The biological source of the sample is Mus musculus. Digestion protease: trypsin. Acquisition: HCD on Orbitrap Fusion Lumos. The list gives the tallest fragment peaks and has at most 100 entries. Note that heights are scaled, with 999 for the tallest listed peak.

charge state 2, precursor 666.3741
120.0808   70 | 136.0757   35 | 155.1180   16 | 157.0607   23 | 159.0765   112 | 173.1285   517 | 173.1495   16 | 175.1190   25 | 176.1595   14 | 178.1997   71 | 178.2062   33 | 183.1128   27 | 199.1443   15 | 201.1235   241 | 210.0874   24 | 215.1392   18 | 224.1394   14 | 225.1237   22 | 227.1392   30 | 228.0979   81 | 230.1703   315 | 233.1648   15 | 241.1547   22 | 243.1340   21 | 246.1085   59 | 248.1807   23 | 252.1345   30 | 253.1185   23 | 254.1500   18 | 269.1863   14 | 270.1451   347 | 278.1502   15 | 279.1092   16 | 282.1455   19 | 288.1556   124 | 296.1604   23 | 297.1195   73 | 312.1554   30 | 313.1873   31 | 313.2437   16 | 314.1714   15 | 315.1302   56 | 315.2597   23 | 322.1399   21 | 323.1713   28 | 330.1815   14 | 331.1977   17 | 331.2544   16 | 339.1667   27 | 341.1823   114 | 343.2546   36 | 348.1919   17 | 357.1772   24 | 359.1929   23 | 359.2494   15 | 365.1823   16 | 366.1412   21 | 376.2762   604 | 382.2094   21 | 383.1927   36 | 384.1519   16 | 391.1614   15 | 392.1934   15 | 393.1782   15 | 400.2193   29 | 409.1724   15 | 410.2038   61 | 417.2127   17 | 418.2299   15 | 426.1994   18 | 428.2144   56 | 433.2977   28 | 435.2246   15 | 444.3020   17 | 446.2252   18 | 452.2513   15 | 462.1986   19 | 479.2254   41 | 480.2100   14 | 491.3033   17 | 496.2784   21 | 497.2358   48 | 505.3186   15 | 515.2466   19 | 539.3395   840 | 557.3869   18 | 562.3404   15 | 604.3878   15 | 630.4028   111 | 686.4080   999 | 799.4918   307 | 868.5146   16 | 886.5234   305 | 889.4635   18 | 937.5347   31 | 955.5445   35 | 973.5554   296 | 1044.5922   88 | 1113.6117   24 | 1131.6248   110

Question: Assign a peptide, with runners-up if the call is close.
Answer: SLSASSLFYK[TMT6plex]
Match probability: 99%

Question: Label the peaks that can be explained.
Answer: {"imm. F": 120.0808, "imm. Y": 136.0757, "internal SA": 159.0765, "a2": 173.1285, "b2-18": 183.1128, "b2": 201.1235, "internal SAS-18": 228.0979, "whole tag": 230.1703, "internal SAS": 246.1085, "b3-18": 270.1451, "b3": 288.1556, "internal SLF-18": 330.1815, "a4": 331.1977, "b4-18": 341.1823, "internal SLF": 348.1919, "b4": 359.1929, "y1-17": 359.2494, "y1": 376.2762, "a5": 418.2299, "b5-18": 428.2144, "internal SSLF": 435.2246, "b5": 446.2252, "b6-18": 515.2466, "y2": 539.3395, "y3": 686.4080, "y4": 799.4918, "y5-18": 868.5146, "y5": 886.5234, "y6-18": 955.5445, "y6": 973.5554, "y7": 1044.5922, "y8-18": 1113.6117, "y8": 1131.6248}

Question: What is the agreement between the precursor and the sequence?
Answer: The m/z calculates to 666.3741, so the error is +0.1 ppm.

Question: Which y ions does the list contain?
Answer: y1, y2, y3, y4, y5, y6, y7 and y8.

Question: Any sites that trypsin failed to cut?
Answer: Zero missed sites.